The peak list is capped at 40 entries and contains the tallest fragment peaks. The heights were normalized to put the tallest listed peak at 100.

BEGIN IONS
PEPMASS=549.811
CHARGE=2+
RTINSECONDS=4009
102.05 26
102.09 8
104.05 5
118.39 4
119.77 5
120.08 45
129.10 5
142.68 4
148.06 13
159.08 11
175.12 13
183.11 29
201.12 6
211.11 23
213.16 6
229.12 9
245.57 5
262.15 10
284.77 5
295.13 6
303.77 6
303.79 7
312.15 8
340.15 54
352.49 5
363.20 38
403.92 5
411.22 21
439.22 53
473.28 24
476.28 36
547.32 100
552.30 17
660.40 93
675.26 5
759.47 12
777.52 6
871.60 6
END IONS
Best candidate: [-17.0265]-QVEVLALTSR (99%)
Modifications: cyclisation to pyroglutamate on the N-terminus; Calculated monoisotopic mass: 1097.6081 Da; Explained intensity: 75%; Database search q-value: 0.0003; From protein: Ornithine aminotransferase (LOC116303457, A0A6P8IRH7); Observed mass: 1097.607 Da; Stretches of unproven order: Q1-V2
Peak assignments:
immonium E: 102.05
y1: 175.12
a2: 183.11
int. VE-CO: 201.12
b2: 211.11
int. VL: 213.16
int. VE: 229.12
y2: 262.15
a3: 312.15
b3: 340.15
y3: 363.20
a4: 411.22
b4: 439.22
y4: 476.28
y5: 547.32
b5: 552.30
y6: 660.40
y7: 759.47

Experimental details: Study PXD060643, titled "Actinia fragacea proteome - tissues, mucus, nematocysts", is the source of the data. This sample is of Actinia fragacea origin. Recorded for this sample: extract: SDT buffer protein extract, trypsin digest. Digestion protease: trypsin. Tandem mass spectra were obtained on Q Exactive HF by means of HCD fragmentation.